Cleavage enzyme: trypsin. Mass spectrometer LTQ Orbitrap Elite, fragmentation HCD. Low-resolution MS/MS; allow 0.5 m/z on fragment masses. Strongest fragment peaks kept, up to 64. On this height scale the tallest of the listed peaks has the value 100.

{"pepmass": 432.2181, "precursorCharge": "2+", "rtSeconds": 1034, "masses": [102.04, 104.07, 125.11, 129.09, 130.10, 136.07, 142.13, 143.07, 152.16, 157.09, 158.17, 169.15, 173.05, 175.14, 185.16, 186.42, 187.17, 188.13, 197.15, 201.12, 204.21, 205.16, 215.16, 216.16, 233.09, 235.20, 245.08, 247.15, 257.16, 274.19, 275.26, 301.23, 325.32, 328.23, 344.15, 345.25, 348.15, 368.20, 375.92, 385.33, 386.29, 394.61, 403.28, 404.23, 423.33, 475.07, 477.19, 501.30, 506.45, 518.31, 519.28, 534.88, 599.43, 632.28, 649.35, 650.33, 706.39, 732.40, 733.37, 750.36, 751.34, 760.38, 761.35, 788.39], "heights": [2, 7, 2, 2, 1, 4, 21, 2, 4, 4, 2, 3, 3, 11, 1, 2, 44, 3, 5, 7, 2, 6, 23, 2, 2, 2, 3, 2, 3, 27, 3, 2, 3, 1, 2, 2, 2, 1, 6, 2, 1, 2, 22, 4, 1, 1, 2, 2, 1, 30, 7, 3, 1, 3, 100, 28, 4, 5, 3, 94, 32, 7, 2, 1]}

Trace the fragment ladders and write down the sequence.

The precursor at m/z 432.2181, charge 2+, has a neutral mass of 862.422 Da.

Stepping through the y ions from the C-terminus, beginning from water plus a proton (19.018):
y1 175.14: +156.12 = R
y2 274.19: +99.05 = V
y3 403.28: +129.09 = E
y4 518.31: +115.03 = D
y5 649.35: +131.04 = M
y6 750.36: +101.01 = T
The gap from the last y ion to the whole peptide (MH+) is 113.07, which corresponds to L/I

Peptide match ITMDEVR; calc. mass 862.422 Da. The ladders do not distinguish L from I.

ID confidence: 0.99
Assigned peaks: 104.07 -> Imm-M, 157.09 -> y1-H2O, 175.14 -> y1, 187.17 -> a2, 197.15 -> b2-H2O, 215.16 -> b2, 257.16 -> y2-NH3, 274.19 -> y2, 385.33 -> y3-H2O, 403.28 -> y3, 404.23 -> y3 13C, 501.30 -> y4-NH3, 518.31 -> y4, 519.28 -> y4 13C, 632.28 -> y5-NH3, 649.35 -> y5, 650.33 -> y5 13C, 732.40 -> y6-H2O, 750.36 -> y6, 751.34 -> y6 13C